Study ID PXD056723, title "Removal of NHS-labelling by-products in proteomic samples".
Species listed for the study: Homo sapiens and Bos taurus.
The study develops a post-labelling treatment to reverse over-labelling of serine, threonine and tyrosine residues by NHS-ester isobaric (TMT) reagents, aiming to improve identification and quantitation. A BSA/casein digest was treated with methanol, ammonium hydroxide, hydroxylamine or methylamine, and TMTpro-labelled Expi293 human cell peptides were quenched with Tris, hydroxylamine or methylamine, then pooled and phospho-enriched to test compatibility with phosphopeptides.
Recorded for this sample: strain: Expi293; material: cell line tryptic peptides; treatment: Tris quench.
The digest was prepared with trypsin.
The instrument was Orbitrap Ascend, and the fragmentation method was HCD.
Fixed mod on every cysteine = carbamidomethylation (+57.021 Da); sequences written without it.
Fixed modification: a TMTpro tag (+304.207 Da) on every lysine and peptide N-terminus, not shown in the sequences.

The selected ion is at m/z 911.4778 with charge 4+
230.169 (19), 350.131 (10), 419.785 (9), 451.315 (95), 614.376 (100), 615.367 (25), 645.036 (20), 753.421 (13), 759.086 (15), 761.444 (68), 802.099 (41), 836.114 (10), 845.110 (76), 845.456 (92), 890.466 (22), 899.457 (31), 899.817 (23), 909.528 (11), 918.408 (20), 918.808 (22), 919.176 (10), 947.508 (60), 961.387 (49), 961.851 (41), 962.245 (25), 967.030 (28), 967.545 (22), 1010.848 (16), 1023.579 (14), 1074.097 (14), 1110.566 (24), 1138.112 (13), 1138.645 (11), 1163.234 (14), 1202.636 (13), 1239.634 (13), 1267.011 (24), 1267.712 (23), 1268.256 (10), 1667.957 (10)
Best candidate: TKPIWTRNPDDITQEEYGEFYK - 99%
PTMs: only the fixed ones
Formula: C148[13C]21H255N33[15N]6O49
Precursor error: -10.1 ppm
Bond coverage: 12 of 21
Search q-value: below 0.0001
Observed mass: 3641.882 Da
Order not fixed by the main ion series: T1-K2, P3-D10, G18-E19
Ion assignments: y1 +K (451.315) | y2 +Y (614.376) | y3 +F (761.444) | y5 +GE (947.508) | y6 +Y (1110.566) | b2^2 +TK (419.785) | b10^2 (909.528) | b11^2 +D (967.030) | b11^3 (645.036) | b12^2 +I (1023.579) | b13^2 +T (1074.097) | b14^2 +Q (1138.112) | b14^3 (759.086) | b15^2 +E (1202.636) | b15^3 (802.099) | b16^3 +E (845.110) | b17^3 +Y (899.457) | internal-EYG (350.131)